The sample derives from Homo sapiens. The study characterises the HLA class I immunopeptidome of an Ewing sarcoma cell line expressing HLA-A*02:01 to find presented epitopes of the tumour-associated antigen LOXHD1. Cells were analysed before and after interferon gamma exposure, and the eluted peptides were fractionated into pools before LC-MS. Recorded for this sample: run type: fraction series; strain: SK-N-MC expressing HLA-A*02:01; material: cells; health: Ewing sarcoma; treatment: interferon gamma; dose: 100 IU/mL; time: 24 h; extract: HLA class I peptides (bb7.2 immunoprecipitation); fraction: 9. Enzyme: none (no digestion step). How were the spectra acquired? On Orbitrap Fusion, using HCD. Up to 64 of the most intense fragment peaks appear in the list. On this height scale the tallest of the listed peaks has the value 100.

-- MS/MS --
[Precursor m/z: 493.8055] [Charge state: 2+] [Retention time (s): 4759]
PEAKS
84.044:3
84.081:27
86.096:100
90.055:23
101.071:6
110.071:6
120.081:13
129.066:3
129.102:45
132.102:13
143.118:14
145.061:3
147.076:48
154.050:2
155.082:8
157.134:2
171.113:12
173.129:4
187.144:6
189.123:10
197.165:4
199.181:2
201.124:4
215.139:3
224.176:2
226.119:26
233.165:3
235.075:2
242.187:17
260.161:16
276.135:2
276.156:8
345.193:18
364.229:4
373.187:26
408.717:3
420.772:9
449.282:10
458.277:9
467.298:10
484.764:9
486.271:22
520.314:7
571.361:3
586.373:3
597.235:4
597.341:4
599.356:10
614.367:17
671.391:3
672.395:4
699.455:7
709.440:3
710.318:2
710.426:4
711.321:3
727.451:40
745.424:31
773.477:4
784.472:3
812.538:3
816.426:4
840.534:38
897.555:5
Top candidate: KLPGAFILGA
Match confidence: confident, 99%
Not ruled out: none found
Monoisotopic mass: 985.5961 Da
Explained intensity: 74%
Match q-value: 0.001
Protein: Ester hydrolase C11orf54 (C11orf54, Q9H0W9)
Location: 88-97
Organism: Homo sapiens
Residues the ladder does not order: K1-L2, P3-A5
Fragment matches: 90.055 = y1+, 147.076 = y2+, 260.161 = y3+, 520.314 = y5+, 745.424 = y8+, 242.187 = b2+, 467.298 = b5+, 614.367 = b6+, 727.451 = b7+, 364.229 = b7++, 840.534 = b8+, 420.772 = b8++, 897.555 = b9+, 449.282 = b9++, 129.066 = y2-H2O+, 224.176 = b2-H2O+, 597.341 = b6-NH3+, 709.440 = b7-H2O+, 710.426 = b7-NH3+, 586.373 = a6+, 699.455 = a7+, 812.538 = a8+, 143.118 = internal LG-CO, 155.082 = internal PG, 171.113 = internal LG, 226.119 = internal PGA, 276.135 = internal GAF, 373.187 = internal PGAF, 486.271 = internal PGAFI, 599.356 = internal PGAFIL, 84.081 = immonium K-NH3, 86.096 = immonium L/I, 120.081 = immonium F